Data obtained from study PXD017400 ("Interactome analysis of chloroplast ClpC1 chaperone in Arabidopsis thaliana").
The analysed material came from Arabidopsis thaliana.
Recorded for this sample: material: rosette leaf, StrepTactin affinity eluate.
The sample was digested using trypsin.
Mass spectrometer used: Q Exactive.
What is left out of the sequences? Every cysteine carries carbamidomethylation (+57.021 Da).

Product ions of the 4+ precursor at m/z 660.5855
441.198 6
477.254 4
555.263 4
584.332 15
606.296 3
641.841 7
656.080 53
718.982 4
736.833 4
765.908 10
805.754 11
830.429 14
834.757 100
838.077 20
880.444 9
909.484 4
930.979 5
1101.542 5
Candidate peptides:
  HSGRPGGMTVETFDQLQQRIPER - 90%
Formula: C111H179N37O36S; Matched intensity: 89%; Bonds covered: 9 of 22; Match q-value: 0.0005
Assignments:
ion	m/z
b9²⁺	441.198
y11³⁺	477.254
b11²⁺	555.263
y9²⁺	584.332
y10²⁺	641.841
precursor-H2O⁴⁺	656.080
b14²⁺	736.833
y12²⁺	765.908
y21³⁺	805.754
y13²⁺	830.429
y22³⁺	834.757
precursor³⁺	880.444
y7-NH3	909.484
y19²⁺	1101.542